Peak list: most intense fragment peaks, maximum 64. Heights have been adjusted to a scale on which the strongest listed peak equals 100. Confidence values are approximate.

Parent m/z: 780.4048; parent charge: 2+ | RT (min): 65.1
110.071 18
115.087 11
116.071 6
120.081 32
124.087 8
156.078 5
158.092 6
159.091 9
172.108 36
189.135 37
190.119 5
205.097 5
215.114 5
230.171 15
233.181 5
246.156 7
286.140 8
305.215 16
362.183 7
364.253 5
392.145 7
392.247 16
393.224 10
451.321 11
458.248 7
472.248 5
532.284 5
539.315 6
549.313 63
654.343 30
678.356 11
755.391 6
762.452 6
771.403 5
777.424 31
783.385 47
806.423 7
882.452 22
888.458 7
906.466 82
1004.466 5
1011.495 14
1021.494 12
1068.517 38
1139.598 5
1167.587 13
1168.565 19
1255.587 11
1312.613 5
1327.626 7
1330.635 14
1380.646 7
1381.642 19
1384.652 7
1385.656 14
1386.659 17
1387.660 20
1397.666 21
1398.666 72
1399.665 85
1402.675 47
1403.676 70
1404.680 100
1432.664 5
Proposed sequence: [+304.2071]-SFDEVEGVFGR[+14.0157], probability 90%
Molecular formula: C64[13C]7H107N15[15N]2O22; Calculated mass: 1558.7952 Da; Share of listed intensity explained: 47%; Observed mass: 1558.795 Da; Order not fixed by the main ion series: none
Annotated peaks:
189.135,y1
246.156,y2
393.224,y3
549.313,y5
678.356,y6
777.424,y7
906.466,y8
1021.494,y9
1168.565,y10
392.247,b1
539.315,b2
654.343,b3
783.385,b4
882.452,b5
1011.495,b6
1068.517,b7
1167.587,b8
172.108,y1-17
532.284,y5-17
888.458,y8-18
1004.466,y9-17
364.253,a1
755.391,a4
771.403,parent-18^2
205.097,FG internal
286.140,VEG internal
392.145,FDE internal
120.081,immonium F
305.215,intact tag

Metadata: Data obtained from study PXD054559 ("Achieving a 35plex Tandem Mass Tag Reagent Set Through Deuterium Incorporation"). Taxonomy: Homo sapiens. Recorded for this sample: material: cells. Proteins were subjected to digestion with trypsin. Spectra were acquired by HCD fragmentation.